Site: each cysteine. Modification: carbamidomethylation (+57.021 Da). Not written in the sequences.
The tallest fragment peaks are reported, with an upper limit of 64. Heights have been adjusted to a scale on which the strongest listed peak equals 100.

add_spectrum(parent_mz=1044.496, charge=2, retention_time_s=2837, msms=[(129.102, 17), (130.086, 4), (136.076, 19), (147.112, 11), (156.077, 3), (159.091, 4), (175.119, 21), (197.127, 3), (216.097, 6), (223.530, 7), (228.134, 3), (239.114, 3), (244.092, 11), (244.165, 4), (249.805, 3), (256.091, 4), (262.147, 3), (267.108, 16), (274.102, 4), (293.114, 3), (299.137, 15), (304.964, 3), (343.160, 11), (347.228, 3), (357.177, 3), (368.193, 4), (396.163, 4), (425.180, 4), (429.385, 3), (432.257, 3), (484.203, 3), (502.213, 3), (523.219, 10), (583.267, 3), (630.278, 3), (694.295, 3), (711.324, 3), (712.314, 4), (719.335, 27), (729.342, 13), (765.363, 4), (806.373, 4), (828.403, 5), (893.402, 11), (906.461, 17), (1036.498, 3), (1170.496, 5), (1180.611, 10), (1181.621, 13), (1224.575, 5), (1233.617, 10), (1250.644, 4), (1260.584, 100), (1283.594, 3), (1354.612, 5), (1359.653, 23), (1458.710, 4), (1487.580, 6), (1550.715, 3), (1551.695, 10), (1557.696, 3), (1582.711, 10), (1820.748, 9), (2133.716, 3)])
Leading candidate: GSEIDQVVPAAQSSPVSCEK (confidence 99%)
Modified residues: only the fixed ones; Monoisotopic mass: 2086.9841 Da; Explained intensity: 54%; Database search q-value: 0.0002; Protein match: Ubiquitin carboxyl-terminal hydrolase 1 (Usp1, Q8BJQ2); Order not shown by the fragments: G1-E3, I4-D5, P9-Q12, P15-V16, S17-E19
Annotation: y1-H2O (129.102); y1-NH3 (130.086); y1 (147.112); internal-VP (197.127); internal-QS (216.097); internal-QV (228.134); internal-DQ (244.092); b3-H2O (256.091); b3 (274.102); internal-DQV (343.160); internal-IDQ (357.177); internal-PAAQ (368.193); b5-H2O (484.203); b5 (502.213); y4 (523.219); b6 (630.278); b7-H2O (711.324); b7-NH3 (712.314); y6 (719.335); b7 (729.342); y7 (806.373); b8 (828.403); y8 (893.402); y12 (1260.584); y13 (1359.653); y14 (1458.710)

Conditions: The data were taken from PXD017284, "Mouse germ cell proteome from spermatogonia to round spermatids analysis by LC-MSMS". The biological material was derived from Mus musculus. Experimental condition: material: male germ cells; time: round spermatids; fraction: fraction 1. The protein sample was treated with trypsin for digestion. The measurements used Q Exactive HF as the mass spectrometer and HCD for fragmentation.